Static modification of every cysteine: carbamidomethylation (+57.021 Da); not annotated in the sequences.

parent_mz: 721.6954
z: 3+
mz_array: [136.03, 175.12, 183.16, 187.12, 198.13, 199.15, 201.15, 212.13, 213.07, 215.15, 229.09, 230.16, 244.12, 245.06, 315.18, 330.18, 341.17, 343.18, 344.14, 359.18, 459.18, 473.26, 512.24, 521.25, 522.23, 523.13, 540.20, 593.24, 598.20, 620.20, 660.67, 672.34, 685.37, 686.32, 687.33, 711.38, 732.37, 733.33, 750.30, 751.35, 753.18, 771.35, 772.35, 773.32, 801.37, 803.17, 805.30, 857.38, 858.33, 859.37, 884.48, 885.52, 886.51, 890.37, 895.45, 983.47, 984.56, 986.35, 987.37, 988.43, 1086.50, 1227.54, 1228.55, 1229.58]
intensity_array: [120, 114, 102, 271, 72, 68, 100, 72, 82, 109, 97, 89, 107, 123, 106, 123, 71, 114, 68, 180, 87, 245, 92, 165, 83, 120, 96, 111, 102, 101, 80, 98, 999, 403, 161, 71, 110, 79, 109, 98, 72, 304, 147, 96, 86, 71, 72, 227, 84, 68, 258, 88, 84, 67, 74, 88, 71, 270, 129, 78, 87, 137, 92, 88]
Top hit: QTFYPLLGGTVEGDPDNALR
Match probability: 90%
Elemental formula: C96H147N25O32
Calculated monoisotopic mass: 2162.0644 Da
Mass error: -0.0 ppm
Explained intensity: 44%
Annotation: {"imm Y": 136.03, "y1": 175.12, "b2-H2O": 212.13, "b2-NH3": 213.07, "y3-H2O": 341.17, "y6 2+": 343.18, "y3": 359.18, "y4": 473.26, "a4": 512.24, "b4-NH3": 523.13, "b4": 540.20, "b5-NH3": 620.20, "y6": 685.37, "y6 13C": 686.32, "b6-H2O": 732.37, "b6": 750.30, "y8": 857.38, "y8 13C": 858.33, "y9": 986.35, "y9 13C": 987.37}

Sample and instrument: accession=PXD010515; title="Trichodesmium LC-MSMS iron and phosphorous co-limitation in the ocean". The sample derives from Trichodesmium erythraeum IMS101. Sample conditions: strain: IMS101. Proteolysis was carried out with trypsin. Spectra were acquired on Orbitrap Fusion. The fragment scans are low resolution (about ±0.5 m/z).